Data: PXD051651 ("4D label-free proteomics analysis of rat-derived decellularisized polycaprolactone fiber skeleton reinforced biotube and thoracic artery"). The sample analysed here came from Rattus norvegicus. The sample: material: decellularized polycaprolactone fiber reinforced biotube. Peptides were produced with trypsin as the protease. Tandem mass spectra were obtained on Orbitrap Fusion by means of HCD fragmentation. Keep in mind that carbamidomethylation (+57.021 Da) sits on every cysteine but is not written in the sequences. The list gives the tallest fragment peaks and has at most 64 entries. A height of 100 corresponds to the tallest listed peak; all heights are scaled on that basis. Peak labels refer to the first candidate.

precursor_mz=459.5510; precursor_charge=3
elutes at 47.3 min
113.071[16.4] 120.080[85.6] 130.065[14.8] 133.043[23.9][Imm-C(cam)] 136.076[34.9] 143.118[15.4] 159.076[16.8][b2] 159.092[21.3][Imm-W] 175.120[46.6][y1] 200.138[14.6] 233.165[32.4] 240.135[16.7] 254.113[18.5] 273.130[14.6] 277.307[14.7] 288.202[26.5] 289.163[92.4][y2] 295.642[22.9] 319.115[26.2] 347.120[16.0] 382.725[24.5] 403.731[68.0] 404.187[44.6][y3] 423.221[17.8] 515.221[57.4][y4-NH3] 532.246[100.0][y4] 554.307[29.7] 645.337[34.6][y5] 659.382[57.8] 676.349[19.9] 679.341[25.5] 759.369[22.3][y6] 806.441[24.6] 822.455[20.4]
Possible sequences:
1. GTCWLNIQDNR: firm
PTMs: only the fixed ones | Elemental formula: C57H89N19O19S | Monoisotopic mass: 1375.6303 Da | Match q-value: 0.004 | Observed mass: 1375.631 Da | Stretches of unproven order: G1-T2, C3-L5